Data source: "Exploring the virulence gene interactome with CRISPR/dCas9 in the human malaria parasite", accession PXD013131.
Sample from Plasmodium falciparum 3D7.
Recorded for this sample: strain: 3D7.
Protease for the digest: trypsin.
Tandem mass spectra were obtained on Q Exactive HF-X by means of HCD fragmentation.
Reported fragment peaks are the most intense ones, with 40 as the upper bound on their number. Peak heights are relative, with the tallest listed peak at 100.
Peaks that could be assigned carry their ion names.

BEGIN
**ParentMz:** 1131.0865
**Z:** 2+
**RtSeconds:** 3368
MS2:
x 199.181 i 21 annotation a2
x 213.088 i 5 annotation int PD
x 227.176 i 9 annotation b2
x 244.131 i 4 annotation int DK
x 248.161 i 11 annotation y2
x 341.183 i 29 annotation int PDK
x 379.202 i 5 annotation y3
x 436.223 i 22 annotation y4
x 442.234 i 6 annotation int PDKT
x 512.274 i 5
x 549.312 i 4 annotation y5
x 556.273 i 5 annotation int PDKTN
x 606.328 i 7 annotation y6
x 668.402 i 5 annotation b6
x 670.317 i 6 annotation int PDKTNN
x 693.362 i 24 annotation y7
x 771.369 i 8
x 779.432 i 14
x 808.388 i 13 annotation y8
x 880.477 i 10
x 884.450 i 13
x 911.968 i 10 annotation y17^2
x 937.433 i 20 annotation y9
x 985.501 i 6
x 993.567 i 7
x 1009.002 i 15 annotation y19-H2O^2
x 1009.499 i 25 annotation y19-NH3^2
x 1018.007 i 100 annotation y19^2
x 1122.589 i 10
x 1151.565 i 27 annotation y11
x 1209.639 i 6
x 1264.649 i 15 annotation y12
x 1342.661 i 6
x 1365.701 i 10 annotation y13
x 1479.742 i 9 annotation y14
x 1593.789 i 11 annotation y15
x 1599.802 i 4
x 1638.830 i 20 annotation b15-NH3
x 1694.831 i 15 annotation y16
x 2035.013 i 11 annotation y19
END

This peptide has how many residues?
Peptide length = 21 residues.

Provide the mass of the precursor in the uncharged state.
The m/z less the proton mass (1.00728), all multiplied by 2, is 2260.158 Da.

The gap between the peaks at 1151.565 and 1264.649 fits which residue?
The gap equals 113.084 and corresponds to leucine or isoleucine (L/I), which has a residue mass of 113.084.

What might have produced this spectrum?
IIPDKTNNTLTIEDSGIGMTK, 99%

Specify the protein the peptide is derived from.
Heat shock protein 90 (PF3D7_0708400, Q8IC05), residues 66 to 86.

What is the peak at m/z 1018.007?
The peak at m/z 1018.007 belongs to y19^2, i.e. the last 19 residues (PDKTNNTLTIEDSGIGMTK), charge 2+.

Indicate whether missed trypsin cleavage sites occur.
1, after K5.